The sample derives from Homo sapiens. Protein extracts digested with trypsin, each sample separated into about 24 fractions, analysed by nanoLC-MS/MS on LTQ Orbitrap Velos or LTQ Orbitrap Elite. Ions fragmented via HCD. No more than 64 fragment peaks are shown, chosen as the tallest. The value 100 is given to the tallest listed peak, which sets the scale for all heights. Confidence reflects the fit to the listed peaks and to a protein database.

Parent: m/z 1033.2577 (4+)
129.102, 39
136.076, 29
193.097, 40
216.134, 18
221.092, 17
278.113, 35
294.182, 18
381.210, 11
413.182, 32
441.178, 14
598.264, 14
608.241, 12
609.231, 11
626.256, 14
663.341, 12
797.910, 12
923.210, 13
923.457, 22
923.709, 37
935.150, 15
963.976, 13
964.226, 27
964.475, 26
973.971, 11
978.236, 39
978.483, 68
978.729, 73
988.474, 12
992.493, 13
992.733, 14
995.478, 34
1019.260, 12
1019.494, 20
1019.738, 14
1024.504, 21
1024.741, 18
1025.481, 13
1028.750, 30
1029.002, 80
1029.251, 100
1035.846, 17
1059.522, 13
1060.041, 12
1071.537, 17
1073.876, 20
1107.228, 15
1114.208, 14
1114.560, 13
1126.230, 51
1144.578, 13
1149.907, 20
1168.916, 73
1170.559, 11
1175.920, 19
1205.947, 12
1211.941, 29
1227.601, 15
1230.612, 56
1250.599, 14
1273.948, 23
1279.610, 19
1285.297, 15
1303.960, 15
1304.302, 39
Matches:
  GYGYGQGAGTLSTDKGESLGIKHEEAPGHRPTTNPNASKF, 90%
Molecular formula: C178H273N53O61 | Calculated mass: 4128.9889 Da | Error: +3.1 ppm | Matched intensity: 70% | Cleavages seen: 15 of 39 | Organism: Homo sapiens | Precursor neutral mass: 4129.002 Da | Order not fixed by the main ion series: G1-Y2, G5-Q6, T10-L11, S12-L19, G20-I21, H23-E25, A26-N34, P35-A37, K39-F40
Fragment matches:
ion	m/z
imm. Y	136.076
a2	193.097
internal SK	216.134
b2	221.092
b3	278.113
y2	294.182
y3	381.210
a4	413.182
b4	441.178
a6	598.264
b6-H2O	608.241
b6-NH3	609.231
b6	626.256
y6	663.341
y15++	797.910
y37++++	963.976
y37++++ isotope	964.226
y37++++ 2nd isotope	964.475
y38++++	978.236
y38++++ isotope	978.483
y38++++ 2nd isotope	978.729
y18++	995.478
prec-H2O++++	1028.750
prec-NH3++++	1029.002
prec-NH3++++ isotope	1029.251
y29+++	1035.846
y19++	1059.522
y31+++	1107.228
y32+++	1126.230
y21++	1144.578
y33+++	1149.907
y34+++	1168.916
y36+++	1230.612
b37+++	1250.599
b38+++	1279.610
y38+++	1303.960
y38+++ isotope	1304.302